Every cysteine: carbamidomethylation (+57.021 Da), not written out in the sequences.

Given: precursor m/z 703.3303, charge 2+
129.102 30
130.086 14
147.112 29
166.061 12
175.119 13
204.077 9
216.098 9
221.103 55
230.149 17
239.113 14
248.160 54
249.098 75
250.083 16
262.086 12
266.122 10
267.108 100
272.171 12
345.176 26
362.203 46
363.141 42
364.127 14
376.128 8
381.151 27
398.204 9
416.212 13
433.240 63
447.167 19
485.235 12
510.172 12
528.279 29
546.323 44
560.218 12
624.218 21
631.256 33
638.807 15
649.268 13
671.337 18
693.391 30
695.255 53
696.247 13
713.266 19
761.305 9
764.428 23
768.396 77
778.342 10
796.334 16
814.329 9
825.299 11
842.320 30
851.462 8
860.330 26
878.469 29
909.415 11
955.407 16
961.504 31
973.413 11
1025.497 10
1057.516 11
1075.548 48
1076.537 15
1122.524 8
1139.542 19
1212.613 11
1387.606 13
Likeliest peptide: EHNM[Oxidation]NAFLANTK - 99%
Chemical formula: C59H92N18O20S
Error: +0.3 ppm
Identified fragments:
267.108  b2
249.098  b2-H2O
433.240  y4
248.160  y2
695.255  b6-H2O
1075.548  y10-CH4SO
362.203  y3
546.323  y5
363.141  b3-H2O
961.504  y9-CH4SO
842.320  b7-H2O
129.102  y1-H2O
693.391  y6
147.112  y1
878.469  y8
381.151  b3
860.330  b7
345.176  y3-NH3
764.428  y7
624.218  b5-H2O
713.266  b6
1139.542  y10
447.167  int. NM[Oxidation]NA
230.149  y2-H2O
955.407  b8-H2O
796.334  b7-CH4SO
638.807  y11²⁺
364.127  b3-NH3
239.113  a2
130.086  y1-NH3
649.268  b6-CH4SO
416.212  y4-NH3
510.172  b4-H2O
262.086  int. NM[Oxidation]
909.415  b8-CH4SO
1212.613  y11-CH4SO
973.413  b8
1025.497  y9
216.098  int. NT
376.128  int. NM[Oxidation]N
1122.524  y10-NH3

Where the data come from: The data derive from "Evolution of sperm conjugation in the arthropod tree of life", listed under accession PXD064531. The study traces how sperm conjugation evolved across arthropods and uses comparative proteomics of spermatostyles (sperm conjugate structures) from true bugs to test for molecular convergence with beetles. Spermatostyles pooled from several males were prepared in two replicate samples per species, each split into four gel slices. Recorded for this sample: organism: Cuerna striata; material: spermatostyles (pooled from several males); extract: SDS-PAGE gel slice, in-gel tryptic digest; fraction: gel slice 2. Proteins were proteolysed with trypsin. Instrument: Orbitrap Fusion Lumos.